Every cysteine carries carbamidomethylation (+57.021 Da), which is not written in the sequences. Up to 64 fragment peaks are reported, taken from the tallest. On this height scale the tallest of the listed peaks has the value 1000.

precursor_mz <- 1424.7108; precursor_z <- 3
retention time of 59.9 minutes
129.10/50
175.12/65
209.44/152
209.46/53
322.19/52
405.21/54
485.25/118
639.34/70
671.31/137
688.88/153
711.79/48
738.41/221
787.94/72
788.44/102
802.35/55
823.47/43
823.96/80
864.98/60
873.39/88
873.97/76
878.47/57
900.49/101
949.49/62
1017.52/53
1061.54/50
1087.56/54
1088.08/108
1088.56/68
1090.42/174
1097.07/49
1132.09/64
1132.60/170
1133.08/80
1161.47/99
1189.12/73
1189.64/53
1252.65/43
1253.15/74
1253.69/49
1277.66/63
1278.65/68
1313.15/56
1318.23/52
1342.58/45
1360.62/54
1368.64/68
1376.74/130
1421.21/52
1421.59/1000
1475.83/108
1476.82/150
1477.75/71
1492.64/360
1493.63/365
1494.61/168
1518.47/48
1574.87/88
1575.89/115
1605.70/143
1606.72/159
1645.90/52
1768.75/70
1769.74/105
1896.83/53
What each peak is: [(175.12, "y1 +R"), (322.19, "y2 +F"), (485.25, "y3 +Y"), (671.31, "y5 +GE"), (802.35, "y6 +M"), (873.39, "y7 +A"), (1090.42, "y9 +GC"), (1161.47, "y10 +A"), (1421.59, "y12 +PY"), (1492.64, "y13 +A"), (1605.70, "y14 +L"), (1768.75, "y15 +Y"), (1896.83, "y16 +Q"), (878.47, "b8"), (949.49, "b9 +A"), (1277.66, "b12 +NTI"), (639.34, "b12²⁺"), (1376.74, "b13 +V"), (688.88, "b13²⁺"), (1475.83, "b14 +V"), (738.41, "b14²⁺"), (1574.87, "b15 +V"), (787.94, "b15²⁺"), (1645.90, "b16 +A"), (823.47, "b16²⁺"), (873.97, "b17²⁺ +T"), (1017.52, "b20²⁺ +ASE"), (1132.09, "b23²⁺ +SAA"), (1252.65, "b25²⁺ +LQ"), (864.98, "b17-H2O²⁺"), (900.49, "b18-H2O²⁺"), (1087.56, "b22-H2O²⁺"), (1088.08, "b22-NH3²⁺"), (405.21, "int(LQY)"), (788.44, "b15²⁺+i"), (1253.15, "b25²⁺+i"), (1493.63, "y13+i"), (1606.72, "y14+i"), (1769.74, "y15+i")]
Candidate sequences:
1) KLEEHGALANTIVVVATASESAALQYLAPYAGCAMGEYFR, probability 99%
Mods: only the fixed ones
Chemical formula: C190H295N49O59S2
Theoretical neutral mass: 4271.1031 Da
Precursor error: +1.7 ppm
Share of listed intensity explained: 72%
Bonds covered: 23 of 39
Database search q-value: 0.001

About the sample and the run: enzyme=trypsin. What were the spectra measured on? Q Exactive HF-X.